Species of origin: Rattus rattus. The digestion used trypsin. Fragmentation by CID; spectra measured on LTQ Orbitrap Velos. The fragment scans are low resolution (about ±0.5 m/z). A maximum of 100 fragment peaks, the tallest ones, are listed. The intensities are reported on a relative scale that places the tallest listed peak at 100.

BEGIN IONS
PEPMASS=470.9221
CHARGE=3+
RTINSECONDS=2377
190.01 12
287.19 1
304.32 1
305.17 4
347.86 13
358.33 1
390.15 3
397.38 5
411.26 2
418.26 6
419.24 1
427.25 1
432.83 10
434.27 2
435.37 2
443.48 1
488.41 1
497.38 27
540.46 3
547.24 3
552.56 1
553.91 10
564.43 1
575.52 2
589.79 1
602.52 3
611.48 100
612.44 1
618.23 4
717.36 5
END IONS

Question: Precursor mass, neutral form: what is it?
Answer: First m/z − 1.00728, then × 3: 1409.744 Da.

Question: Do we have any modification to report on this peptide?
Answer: Yes. On the peptide: acetylation on the N-terminus, oxidation on M1 and an iTRAQ 8-plex tag on K8.

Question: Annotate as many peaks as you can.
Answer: y3^2 +SK(+304.21)R 347.86; y4^2 +V 397.38; y5^2 +A 432.83; y6^2 +E 497.38; y7^2 +L 553.91; y8^2 +D 611.48; b1 +(+42.01)-M(+15.99) 190.01; b2 +D 305.17; b3 +L 418.26; b4 +E 547.24; b5 +A 618.23; b6 +V 717.36; y8-H2O^2 602.52; a3 390.15; b3 13C 419.24

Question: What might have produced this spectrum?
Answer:
1. (+42.01)-M(+15.99)DLEAVSK(+304.21)R: 0.99

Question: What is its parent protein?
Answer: Phosphoacetylglucosamine mutase (Pgm3, A6I1U8, Rattus norvegicus), residues 1 to 9.

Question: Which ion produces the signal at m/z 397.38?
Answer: The peak at m/z 397.38 belongs to y4^2, i.e. the last 4 residues (VSKR), charge 2+.

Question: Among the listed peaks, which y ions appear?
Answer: y3, y4, y5, y6, y7 and y8.

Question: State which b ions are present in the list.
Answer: b1, b2, b3, b4, b5 and b6.